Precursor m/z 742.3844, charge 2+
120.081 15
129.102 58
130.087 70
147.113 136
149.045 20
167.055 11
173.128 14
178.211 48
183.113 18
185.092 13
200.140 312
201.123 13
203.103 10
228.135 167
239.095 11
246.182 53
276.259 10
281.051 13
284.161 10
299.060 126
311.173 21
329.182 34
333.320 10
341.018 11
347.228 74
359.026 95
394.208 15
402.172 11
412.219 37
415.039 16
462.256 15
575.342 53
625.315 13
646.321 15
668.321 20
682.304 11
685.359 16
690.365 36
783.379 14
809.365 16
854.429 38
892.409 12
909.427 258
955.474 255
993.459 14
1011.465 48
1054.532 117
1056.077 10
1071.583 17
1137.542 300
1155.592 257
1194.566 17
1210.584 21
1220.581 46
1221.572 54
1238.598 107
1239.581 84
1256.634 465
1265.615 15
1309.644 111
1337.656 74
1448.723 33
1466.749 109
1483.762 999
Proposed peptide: NLTTVTAADLDTVK with a sodium ion in place of a proton (+21.982 Da); the site is not settled
Confidence: 90%
Measured neutral mass: 1482.754 Da
Interpreted peaks: y1-H2O at 129.102; y1-NH3 at 130.087; y1 at 147.113; TV-CO internal at 173.128; TV-H2O internal at 183.113; TT-H2O internal at 185.092; a2 at 200.140; TV internal at 201.123; TT internal at 203.103; b2 at 228.135; y2 at 246.182; b3-H2O at 311.173; b3 at 329.182; y3 at 347.228; b4-H2O at 412.219; y4 at 462.256; y5 at 575.342; y13++ at 685.359; y7 at 783.379; y8 at 854.429; b9-NH3 at 892.409; b9 at 909.427; y9 at 955.474; y10 at 1054.532; b11 at 1137.542; y11 at 1155.592; b12-H2O at 1220.581; b12-NH3 at 1221.572; b12 at 1238.598; y12 at 1256.634; b13 at 1337.656; prec at 1483.762

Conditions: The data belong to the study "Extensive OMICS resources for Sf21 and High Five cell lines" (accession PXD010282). Species in the dataset: Spodoptera frugiperda and Trichoplusia ni. Enzyme: trypsin. The software merged each recognised isotope cluster into one peak at charge 1.